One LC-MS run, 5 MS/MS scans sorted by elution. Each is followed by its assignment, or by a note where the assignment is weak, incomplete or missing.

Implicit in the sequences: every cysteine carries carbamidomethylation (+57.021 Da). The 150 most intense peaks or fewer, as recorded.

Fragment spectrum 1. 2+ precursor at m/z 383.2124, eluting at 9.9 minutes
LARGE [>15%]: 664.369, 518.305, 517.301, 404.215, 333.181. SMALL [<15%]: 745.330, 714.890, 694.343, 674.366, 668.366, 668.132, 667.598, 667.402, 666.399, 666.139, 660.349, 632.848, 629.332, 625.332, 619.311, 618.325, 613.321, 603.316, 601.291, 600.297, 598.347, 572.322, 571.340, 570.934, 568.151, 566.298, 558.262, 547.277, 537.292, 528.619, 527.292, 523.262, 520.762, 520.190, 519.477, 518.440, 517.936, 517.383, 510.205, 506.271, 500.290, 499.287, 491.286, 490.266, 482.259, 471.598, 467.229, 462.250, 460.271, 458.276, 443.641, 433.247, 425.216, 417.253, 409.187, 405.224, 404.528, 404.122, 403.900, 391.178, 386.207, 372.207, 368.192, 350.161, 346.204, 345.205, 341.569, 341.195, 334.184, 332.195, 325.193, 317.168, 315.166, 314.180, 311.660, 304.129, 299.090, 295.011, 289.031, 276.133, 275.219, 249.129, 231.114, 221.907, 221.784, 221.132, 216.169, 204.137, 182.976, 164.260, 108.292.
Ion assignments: 204.137: y2; 221.132: a2; 231.114: b2-H2O; 315.166: y3-H2O; 333.181: y3; 334.184: y3 isotope; 386.207: y4-H2O; 404.215: y4; 433.247: b4; 499.287: y5-H2O; 517.301: y5; 518.305: y5 isotope; 619.311: b6; 664.369: y6
Rank 1: TFIAEGK
Confidence in the match: almost certain
PTMs: none; Error: +4.4 ppm; Bond coverage: 6 of 6; Observed mass: 764.410 Da

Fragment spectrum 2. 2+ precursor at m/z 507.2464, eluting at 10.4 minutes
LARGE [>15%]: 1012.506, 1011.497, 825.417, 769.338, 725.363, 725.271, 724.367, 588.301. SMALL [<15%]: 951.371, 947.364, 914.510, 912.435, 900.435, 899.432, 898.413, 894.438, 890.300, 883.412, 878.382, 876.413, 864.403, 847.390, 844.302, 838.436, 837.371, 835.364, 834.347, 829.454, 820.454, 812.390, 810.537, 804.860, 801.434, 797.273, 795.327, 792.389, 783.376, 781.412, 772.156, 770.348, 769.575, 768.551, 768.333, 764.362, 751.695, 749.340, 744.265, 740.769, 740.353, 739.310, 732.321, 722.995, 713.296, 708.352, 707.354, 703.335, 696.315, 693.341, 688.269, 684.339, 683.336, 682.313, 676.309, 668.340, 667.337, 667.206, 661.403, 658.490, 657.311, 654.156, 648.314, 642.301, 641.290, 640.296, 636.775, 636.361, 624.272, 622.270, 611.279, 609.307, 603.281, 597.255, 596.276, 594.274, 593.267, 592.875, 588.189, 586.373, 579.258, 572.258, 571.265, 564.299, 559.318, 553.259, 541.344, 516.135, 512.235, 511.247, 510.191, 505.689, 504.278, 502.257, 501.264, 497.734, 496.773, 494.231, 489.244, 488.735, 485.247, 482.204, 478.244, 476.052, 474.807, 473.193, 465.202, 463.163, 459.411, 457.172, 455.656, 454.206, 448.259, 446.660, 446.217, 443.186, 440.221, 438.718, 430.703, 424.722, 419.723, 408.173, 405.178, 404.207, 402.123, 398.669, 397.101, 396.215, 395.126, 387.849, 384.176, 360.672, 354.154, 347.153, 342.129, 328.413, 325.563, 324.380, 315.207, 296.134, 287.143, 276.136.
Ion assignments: 347.153: b4; 404.207: y7-H2O++; 504.278: y4; 593.267: b6-H2O; 611.279: b6; 667.337: y5; 668.340: y5 isotope; 724.367: y6; 825.417: y7; 894.438: y8-H2O; 912.435: y8
Rank 1: TSTGYTLDR
Confidence in the match: more likely than not
Observed mass: 1012.478 Da

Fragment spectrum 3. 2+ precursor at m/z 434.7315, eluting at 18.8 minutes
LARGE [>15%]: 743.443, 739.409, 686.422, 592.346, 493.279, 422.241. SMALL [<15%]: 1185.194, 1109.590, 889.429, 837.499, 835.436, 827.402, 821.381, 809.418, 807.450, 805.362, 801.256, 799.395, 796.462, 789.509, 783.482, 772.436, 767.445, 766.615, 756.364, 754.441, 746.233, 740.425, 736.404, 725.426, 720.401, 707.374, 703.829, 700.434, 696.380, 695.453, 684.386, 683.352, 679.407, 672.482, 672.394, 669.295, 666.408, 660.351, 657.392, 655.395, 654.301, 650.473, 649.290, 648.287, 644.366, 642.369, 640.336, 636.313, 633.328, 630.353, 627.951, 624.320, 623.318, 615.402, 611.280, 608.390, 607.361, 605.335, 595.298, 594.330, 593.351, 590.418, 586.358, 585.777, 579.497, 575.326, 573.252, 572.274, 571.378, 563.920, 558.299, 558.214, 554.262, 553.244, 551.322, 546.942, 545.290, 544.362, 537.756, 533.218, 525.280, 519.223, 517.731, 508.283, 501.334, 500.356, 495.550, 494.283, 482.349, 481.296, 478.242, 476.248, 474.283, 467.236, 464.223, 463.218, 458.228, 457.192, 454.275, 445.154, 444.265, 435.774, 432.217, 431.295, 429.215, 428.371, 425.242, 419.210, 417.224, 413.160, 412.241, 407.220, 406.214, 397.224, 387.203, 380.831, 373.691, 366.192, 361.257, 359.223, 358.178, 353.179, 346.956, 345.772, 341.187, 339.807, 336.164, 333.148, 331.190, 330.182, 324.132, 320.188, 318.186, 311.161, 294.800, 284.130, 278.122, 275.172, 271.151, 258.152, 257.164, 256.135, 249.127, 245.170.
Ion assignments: 249.127: a2; 275.172: y2; 358.178: b3-H2O; 422.241: y3; 429.215: b4-H2O; 476.248: y4-NH3; 493.279: y4; 494.283: y4 isotope; 575.326: y5-NH3; 592.346: y5; 593.351: y5 isotope; 739.409: y6
Rank 1: EFVAFQK
Confidence in the match: highly likely
PTMs: none; Error: -0.7 ppm; Bond coverage: 5 of 6; Observed mass: 867.448 Da

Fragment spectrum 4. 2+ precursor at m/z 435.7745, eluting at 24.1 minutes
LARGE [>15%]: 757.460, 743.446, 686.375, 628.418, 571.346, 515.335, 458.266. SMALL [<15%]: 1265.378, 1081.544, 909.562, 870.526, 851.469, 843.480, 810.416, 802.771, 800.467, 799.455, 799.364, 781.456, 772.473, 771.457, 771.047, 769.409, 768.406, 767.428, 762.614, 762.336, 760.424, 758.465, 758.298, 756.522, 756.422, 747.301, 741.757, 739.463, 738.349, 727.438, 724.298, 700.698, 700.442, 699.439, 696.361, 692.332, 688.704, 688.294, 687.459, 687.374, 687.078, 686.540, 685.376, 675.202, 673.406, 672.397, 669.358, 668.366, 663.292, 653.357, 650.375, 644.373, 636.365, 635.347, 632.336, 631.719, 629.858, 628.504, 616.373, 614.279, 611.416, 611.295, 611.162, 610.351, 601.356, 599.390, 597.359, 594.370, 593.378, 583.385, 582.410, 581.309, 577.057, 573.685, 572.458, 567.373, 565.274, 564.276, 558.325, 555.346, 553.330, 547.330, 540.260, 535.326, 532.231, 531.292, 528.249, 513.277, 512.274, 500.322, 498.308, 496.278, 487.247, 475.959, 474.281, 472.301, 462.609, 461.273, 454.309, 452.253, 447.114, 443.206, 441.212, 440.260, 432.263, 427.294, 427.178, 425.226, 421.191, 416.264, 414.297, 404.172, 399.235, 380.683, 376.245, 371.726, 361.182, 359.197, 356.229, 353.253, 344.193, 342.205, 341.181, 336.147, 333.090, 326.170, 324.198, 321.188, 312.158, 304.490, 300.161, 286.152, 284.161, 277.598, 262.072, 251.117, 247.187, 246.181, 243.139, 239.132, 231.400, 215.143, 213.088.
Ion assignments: no ion series assigned
Rank 1: unassigned
Observed mass: 869.534 Da

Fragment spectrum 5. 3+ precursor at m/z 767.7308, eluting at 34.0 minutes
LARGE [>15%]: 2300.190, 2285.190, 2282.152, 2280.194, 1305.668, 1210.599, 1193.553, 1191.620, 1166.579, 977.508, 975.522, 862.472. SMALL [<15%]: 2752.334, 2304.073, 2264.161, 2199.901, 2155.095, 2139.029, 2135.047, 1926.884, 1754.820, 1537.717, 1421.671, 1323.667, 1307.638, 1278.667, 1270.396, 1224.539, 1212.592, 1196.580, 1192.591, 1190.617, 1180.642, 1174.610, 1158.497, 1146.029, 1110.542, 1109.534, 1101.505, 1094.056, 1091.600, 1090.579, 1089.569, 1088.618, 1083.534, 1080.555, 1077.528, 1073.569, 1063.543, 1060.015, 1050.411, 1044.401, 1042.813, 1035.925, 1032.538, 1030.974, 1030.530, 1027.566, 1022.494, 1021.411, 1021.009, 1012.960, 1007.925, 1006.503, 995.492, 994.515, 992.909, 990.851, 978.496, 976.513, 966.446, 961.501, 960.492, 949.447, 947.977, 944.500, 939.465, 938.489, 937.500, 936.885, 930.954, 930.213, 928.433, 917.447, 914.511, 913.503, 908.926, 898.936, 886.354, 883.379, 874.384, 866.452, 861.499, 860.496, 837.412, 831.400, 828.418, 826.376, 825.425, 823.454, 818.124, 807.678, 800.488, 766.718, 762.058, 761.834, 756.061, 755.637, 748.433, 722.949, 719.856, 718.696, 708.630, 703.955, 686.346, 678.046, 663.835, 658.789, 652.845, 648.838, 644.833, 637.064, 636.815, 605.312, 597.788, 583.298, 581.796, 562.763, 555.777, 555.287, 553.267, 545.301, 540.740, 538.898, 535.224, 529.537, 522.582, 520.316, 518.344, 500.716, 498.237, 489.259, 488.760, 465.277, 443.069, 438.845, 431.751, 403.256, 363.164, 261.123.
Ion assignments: no ion series assigned
Rank 1: not identified
Observed mass: 2300.171 Da
Seems to contain ions of: IITHPNFNGNTLDNDIM[+15.9949]LIK (3+, m/z 767.06): 520.316: y4; 862.472: y7; 994.515: b9; 1090.579: y9; 1305.668: y11

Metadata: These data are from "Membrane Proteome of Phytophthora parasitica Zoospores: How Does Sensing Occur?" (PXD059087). The specimen is from Phytophthora nicotianae. Sample details: material: zoospore flagella membrane fraction; time: zoospore stage; medium: V8 liquid medium, then 2% water agar for 7 days, zoospores released in water; extract: membrane-enriched (Mem-PER), SDS-PAGE gel band in-gel tryptic digest. Digest: trypsin. Measured on timsTOF Pro.